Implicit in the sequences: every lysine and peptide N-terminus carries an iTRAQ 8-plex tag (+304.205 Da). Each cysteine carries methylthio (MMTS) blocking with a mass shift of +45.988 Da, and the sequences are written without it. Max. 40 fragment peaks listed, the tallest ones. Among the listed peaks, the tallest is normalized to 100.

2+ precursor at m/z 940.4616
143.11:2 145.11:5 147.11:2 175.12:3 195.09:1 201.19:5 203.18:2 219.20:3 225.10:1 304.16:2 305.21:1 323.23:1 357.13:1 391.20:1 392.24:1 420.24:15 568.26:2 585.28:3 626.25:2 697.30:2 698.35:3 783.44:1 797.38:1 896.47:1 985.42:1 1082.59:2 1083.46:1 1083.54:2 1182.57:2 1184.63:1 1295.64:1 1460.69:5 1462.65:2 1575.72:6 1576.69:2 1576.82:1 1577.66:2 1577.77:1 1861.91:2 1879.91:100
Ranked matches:
  DCGATWVVLGHSER (99%)
Formula: C73[13C]7H126N23[15N]O24S2; Calculated monoisotopic mass: 1878.9023 Da; Intensity explained: 74%; Backbone bonds with an ion: 9 of 13; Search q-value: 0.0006; Protein match: Triosephosphate isomerase (TPI1, P60174); Organism: Homo sapiens; Observed mass: 1878.909 Da; Stretches of unproven order: C2-G3, W6-V8, G10-H11
Fragment ions:
| m/z | ion |
|---|---|
| 175.12 | y1 |
| 304.16 | y2 |
| 391.20 | y3 |
| 392.24 | a1 |
| 420.24 | b1 |
| 568.26 | y5-NH3 |
| 585.28 | y5 |
| 626.25 | b3 |
| 697.30 | b4 |
| 698.35 | y6 |
| 1082.59 | y9 |
| 1182.57 | b8 |
| 1295.64 | b9 |
| 1460.69 | y13 |
| 1879.91 | p |

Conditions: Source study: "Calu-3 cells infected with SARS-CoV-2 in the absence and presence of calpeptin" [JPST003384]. Species: Homo sapiens. The study examines how the proteome of the human lung adenocarcinoma cell line Calu-3 changes on SARS-CoV-2 infection. Infection was done with and without calpeptin, a cysteine protease inhibitor that acts on the viral protease Mpro and on host cathepsin L and calpain. Each sample was fractionated, apparently by cation exchange, and the fractions were analysed by LC-MS/MS. Recorded for this sample: strain: Calu-3; material: cells. The proteins were cleaved with trypsin. Acquisition instrument: TripleTOF 5600.